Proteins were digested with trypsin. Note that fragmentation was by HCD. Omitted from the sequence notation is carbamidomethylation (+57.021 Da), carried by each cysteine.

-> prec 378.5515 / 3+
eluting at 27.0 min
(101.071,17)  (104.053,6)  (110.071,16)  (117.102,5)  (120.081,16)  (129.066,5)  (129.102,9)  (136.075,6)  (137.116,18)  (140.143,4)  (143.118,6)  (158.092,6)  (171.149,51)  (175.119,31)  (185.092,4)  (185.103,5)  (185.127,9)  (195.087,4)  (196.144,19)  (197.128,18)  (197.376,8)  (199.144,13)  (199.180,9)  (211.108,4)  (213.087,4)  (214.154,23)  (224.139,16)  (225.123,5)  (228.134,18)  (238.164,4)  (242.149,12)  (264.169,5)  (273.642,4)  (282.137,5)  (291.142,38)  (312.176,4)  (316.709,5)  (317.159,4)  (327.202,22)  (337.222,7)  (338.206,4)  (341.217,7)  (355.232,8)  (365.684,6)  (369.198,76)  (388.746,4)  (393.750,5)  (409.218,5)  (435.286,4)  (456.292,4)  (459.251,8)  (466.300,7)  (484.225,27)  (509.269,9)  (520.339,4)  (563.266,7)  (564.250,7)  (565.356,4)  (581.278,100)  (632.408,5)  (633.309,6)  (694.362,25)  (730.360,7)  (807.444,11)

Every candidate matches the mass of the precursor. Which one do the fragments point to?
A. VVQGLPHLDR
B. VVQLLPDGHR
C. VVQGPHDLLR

Chosen: B (VVQLLPDGHR). Matched fragment ions of the b and y series: 4 for A, 11 for B and 4 for C.

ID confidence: firm
Ion assignments:
| m/z | ion |
|---|---|
| 101.071 | immonium Q |
| 110.071 | immonium H |
| 158.092 | y(1)-17 |
| 171.149 | a(2) |
| 175.119 | y(1) |
| 185.092 | PD-28 internal |
| 185.103 | y(3)^2+ |
| 195.087 | GH internal |
| 199.144 | b(2) |
| 213.087 | PD internal |
| 214.154 | QL-28 internal |
| 228.134 | VQ internal |
| 242.149 | QL internal |
| 282.137 | y(5)-18^2+ |
| 291.142 | y(5)^2+ |
| 312.176 | y(2) |
| 327.202 | b(3) |
| 341.217 | VQL internal |
| 355.232 | QLL internal |
| 369.198 | y(3) |
| 459.251 | y(8)-18^2+ |
| 484.225 | y(4) |
| 563.266 | y(5)-18 |
| 564.250 | y(5)-17 |
| 581.278 | y(5) |
| 632.408 | b(6)-18 |
| 694.362 | y(6) |
| 807.444 | y(7) |